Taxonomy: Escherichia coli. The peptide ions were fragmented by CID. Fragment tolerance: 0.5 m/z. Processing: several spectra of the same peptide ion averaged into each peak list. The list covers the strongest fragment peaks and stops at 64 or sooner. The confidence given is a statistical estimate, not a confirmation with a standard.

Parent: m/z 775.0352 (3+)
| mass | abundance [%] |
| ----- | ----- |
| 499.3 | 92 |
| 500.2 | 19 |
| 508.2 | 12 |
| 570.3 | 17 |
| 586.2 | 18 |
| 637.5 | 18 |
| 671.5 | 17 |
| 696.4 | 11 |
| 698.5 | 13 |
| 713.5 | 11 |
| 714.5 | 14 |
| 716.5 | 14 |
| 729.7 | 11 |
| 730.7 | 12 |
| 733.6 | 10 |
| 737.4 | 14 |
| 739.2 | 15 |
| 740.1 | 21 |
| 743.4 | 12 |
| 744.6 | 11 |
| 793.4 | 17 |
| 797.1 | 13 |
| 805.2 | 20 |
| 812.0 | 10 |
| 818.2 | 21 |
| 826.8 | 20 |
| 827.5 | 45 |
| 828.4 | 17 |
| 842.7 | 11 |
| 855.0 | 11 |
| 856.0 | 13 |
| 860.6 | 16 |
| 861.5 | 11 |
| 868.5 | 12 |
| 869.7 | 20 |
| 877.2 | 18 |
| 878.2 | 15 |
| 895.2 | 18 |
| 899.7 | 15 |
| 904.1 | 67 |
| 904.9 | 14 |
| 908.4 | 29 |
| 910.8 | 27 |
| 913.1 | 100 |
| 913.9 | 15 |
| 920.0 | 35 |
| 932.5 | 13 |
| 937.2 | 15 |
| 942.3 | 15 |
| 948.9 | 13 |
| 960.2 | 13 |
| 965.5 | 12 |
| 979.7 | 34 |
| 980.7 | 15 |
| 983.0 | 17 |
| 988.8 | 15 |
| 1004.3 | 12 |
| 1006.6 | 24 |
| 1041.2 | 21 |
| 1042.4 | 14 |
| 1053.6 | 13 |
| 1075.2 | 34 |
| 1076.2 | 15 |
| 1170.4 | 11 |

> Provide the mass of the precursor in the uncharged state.
Evaluating 3 × (m/z − 1.00728) gives 2322.084 Da.

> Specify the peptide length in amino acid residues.
20 amino acid residues.

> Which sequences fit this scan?
Q[Gln->pyro-Glu]PEFTQIDVETSFM[Oxidation]TAPQVR
Confidence in the match: 0.99

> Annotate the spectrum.
913.1 = b_16++, 499.3 = y_4, 904.1 = b_16-H2O++, 920.0 = y_16++, 1075.2 = b_19++, 869.7 = y_15++, 826.8 = b_14++, 500.2 = y_4 isotope, 586.2 = b_5, 570.3 = y_5, 671.5 = y_6, 942.3 = b_8, 965.5 = y_8, 1170.4 = b_10

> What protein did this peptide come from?
Aspartate--tRNA ligase (aspS, P21889), residues 226 to 245.

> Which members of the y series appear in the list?
y4, y5, y6, y8, y15 and y16.